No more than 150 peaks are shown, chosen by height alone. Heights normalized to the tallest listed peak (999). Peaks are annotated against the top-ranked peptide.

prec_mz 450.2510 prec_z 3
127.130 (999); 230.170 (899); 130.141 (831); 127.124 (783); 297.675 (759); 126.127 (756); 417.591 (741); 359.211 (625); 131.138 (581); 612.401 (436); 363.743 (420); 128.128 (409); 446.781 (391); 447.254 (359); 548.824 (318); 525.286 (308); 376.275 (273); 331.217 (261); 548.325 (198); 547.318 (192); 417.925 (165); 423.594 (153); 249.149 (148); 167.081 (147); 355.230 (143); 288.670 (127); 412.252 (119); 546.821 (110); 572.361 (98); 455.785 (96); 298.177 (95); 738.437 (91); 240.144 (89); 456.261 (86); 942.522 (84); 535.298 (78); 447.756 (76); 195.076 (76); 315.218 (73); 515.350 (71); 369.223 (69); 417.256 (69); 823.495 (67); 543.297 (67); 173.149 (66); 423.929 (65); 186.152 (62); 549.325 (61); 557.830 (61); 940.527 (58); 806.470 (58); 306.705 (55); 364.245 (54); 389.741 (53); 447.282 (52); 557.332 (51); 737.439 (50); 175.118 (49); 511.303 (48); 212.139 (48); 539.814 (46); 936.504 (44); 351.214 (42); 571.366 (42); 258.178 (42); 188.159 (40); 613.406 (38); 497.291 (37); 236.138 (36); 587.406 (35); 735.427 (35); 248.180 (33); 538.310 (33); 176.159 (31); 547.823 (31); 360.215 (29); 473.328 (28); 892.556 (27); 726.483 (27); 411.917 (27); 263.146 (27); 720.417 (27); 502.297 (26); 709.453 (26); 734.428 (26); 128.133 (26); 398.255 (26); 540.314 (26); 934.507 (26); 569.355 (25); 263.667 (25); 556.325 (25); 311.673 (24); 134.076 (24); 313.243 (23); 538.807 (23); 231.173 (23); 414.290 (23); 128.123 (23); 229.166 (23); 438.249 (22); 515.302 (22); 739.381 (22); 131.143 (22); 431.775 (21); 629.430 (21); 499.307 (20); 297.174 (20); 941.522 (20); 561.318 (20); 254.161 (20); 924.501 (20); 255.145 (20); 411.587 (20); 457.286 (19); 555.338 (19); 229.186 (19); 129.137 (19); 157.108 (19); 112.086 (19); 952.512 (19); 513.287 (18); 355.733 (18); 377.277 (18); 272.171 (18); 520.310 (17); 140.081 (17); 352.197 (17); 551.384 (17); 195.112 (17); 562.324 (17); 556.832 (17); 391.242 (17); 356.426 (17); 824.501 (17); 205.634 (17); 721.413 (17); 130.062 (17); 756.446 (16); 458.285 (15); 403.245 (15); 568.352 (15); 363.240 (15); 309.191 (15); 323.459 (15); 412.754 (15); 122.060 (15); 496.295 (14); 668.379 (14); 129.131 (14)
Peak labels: 127.13 tag reporter; 230.17 intact tag; 130.14 tag reporter; 127.12 tag reporter; 126.13 tag reporter; 417.59 precursor-H3PO4(3+); 359.21 b_1; 131.14 tag reporter; 612.40 y_3-NH3; 363.74 y_4(2+); 128.13 tag reporter; 446.78 y_6-H3PO4(2+); 525.29 b_3-H3PO4; 376.28 y_1; 331.22 a_1; 417.93 precursor-H3PO4(3+) isotope; 355.23 y_4-NH3(2+); 456.26 b_2; 315.22 y_3(2+); 515.35 y_2-NH3; 306.71 y_3-NH3(2+); 364.25 y_4(2+) isotope; 447.28 y_6-H3PO4(2+) isotope; 351.21 int PPR; 258.18 y_2-NH3(2+); 613.41 y_3-NH3 isotope; 360.22 b_1 isotope; 892.56 y_6-H3PO4; 726.48 y_4; 709.45 y_4-NH3; 128.13 tag reporter; 398.26 y_5-H3PO4(2+); 231.17 intact tag isotope; 128.12 tag reporter; 438.25 b_2-H2O; 131.14 tag reporter; 629.43 y_3; 129.14 tag reporter; 112.09 imm(R-NH3); 355.73 y_4-NH3(2+) isotope; 377.28 y_1 isotope; 129.13 tag reporter
Leading candidate: [TMT6plex]-EPS[Phospho]PPRK[TMT6plex] (confident)
Modifications: a TMT 6/10/11-plex tag on the N-terminus, phosphorylation on S3 and a TMT 6/10/11-plex tag on K7 | Mass error: -0.4 ppm | Explained intensity: 62% | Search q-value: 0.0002 | From protein: Zinc finger C3H1 domain-containing protein (ZFC3H1, O60293) | Protein positions: 192-198 | Protein's organism: Homo sapiens | Observed mass: 1347.731 Da | Stretches of unproven order: P5-R6

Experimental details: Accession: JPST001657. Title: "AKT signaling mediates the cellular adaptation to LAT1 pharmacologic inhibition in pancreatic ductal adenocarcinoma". The sample was taken from Homo sapiens. Proteins were proteolysed with trypsin. The measurements were made on Q Exactive.